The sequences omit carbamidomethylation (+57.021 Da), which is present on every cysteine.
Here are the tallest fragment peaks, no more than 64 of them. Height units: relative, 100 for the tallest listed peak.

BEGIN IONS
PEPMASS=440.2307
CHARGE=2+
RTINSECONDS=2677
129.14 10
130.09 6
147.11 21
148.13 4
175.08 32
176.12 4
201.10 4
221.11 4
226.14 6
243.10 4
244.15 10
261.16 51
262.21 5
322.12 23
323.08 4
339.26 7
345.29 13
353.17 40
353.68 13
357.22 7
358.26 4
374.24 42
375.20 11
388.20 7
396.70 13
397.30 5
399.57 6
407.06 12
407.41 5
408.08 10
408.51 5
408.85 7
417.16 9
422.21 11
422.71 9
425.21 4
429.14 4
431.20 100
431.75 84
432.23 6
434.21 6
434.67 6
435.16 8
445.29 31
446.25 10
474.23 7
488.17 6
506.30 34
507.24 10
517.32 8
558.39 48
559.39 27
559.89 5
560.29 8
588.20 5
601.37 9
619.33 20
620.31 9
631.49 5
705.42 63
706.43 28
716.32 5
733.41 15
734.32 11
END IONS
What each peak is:
- y1-H2O, 129.14
- y1 or a2, 147.11
- b2, 175.08
- y2-H2O, 243.10
- y2-NH3, 244.15
- y2, 261.16
- b3, 322.12
- y6++, 353.17
- y3-NH3, 357.22
- y3, 374.24
- y3 iso1, 375.20
- y7++, 396.70
- b4-H2O, 417.16
- parent-H2O++, 431.20
- b4, 435.16
- y4, 445.29
- y4 iso1, 446.25
- b5-H2O, 488.17
- b5, 506.30
- b5 iso1, 507.24
- y5, 558.39
- b6-H2O, 601.37
- b6, 619.33
- b6 iso1, 620.31
- y6, 705.42
- y6 iso1, 706.43
- b7-NH3, 716.32
- b7, 733.41
Candidates:
1. SSM[+15.9949]LALNK (99%)
PTMs: oxidation on M3
Cleavages seen: 7 of 7
Protein's organism: Prymnesium parvum
Neutral mass: 878.447 Da
Order not fixed by the main ion series: none

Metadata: Sampled organism(s): Prymnesium parvum. Sample conditions: strain: 12B1; material: lyophilized cell pellet; extract: tryptic peptides (urea/SDS lysate). The enzyme used for digestion was trypsin. Instrument and fragmentation method: Orbitrap Fusion, CID. MS2 resolution: low (0.5 m/z tolerance).